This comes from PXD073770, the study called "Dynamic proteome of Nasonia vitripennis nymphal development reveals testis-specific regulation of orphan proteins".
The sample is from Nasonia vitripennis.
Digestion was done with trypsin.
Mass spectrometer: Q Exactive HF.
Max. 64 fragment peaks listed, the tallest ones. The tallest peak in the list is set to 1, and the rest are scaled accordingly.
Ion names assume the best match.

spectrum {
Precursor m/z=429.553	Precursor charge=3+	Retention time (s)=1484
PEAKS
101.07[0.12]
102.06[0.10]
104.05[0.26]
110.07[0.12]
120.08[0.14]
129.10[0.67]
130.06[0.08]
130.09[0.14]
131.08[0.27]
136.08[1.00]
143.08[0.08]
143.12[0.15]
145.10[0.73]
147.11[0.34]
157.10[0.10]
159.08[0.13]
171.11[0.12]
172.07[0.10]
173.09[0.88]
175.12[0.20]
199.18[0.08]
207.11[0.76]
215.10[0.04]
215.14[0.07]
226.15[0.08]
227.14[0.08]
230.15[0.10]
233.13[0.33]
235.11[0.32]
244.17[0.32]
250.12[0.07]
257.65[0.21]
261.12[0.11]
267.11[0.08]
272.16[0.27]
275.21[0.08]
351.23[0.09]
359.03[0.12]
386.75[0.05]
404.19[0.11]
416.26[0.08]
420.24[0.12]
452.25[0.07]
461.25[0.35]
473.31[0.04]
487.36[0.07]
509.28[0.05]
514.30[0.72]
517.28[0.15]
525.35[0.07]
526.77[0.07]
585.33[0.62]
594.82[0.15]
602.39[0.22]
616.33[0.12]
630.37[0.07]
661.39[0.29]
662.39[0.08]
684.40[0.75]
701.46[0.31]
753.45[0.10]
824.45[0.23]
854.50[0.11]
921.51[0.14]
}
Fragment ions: imm. M = 104.05 | y1-H2O = 129.10 | y1-NH3 = 130.09 | imm. Y = 136.08 | y1 = 147.11 | a2 = 207.11 | y2-H2O = 226.15 | y2-NH3 = 227.14 | b2 = 235.11 | y2 = 244.17 | y8-H2O++ = 452.25 | y8++ = 461.25 | y4 = 473.31 | y9++ = 526.77 | y6 = 661.39 | y7 = 824.45 | y8 = 921.51
Call: AYMPYSTTKPK (very strong)
Monoisotopic mass: 1285.6377 Da
Explained intensity: 37%
Bond coverage: 7 of 10
Taxon: Nasonia vitripennis
Measured neutral mass: 1285.637 Da
Order not shown by the fragments: A1-Y2, S6-T7, T8-K9
Looks chimeric with: TAVAPIER/2 at m/z 428.75, with b2 = 173.09 | y1 = 175.12 | b3 = 272.16 | y4 = 514.30 | y5 = 585.33 | y6 = 684.40